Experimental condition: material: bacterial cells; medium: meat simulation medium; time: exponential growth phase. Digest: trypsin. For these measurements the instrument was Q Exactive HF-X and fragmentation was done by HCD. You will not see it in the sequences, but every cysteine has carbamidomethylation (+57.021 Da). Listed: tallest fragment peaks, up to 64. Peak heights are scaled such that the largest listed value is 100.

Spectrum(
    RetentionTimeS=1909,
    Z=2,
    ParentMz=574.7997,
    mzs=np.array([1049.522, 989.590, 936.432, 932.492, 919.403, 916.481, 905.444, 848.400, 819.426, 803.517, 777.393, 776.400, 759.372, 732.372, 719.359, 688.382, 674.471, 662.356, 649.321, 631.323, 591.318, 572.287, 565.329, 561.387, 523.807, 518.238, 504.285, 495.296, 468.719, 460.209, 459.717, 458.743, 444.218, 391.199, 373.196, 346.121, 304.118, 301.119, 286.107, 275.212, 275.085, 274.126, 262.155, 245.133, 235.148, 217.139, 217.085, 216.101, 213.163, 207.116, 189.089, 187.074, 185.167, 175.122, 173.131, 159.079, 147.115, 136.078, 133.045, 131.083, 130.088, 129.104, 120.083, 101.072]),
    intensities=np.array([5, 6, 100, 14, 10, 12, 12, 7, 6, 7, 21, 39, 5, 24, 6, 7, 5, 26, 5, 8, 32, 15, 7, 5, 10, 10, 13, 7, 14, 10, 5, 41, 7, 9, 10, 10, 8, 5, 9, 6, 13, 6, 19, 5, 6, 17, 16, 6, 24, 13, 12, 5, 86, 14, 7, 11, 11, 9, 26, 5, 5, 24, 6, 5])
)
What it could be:
  VICNASLESR	0.99
PTMs: only the fixed ones; Theoretical neutral mass: 1147.5656 Da; Error: +16.8 ppm; Intensity explained: 57%; Cleavages seen: 9 of 9; Observed mass: 1147.585 Da
Ion assignments: y1 (175.122) | y2 (262.155) | y3 (391.199) | y4 (504.285) | y5 (591.318) | y6 (662.356) | y7 (776.400) | y8 (936.432) | y8 2+ (468.719) | y9 (1049.522) | b2 (213.163) | b3 (373.196) | y7-NH3 (759.372) | y8-NH3 (919.403) | y8-H2O 2+ (459.717) | y8-NH3 2+ (460.209) | a2 (185.167) | int. AS-CO (131.083) | int. AS (159.079) | int. ES-CO (189.089) | int. ES (217.085) | int. IC (274.126) | int. CN (275.085) | int. CNA (346.121) | C(cam) immonium (133.045)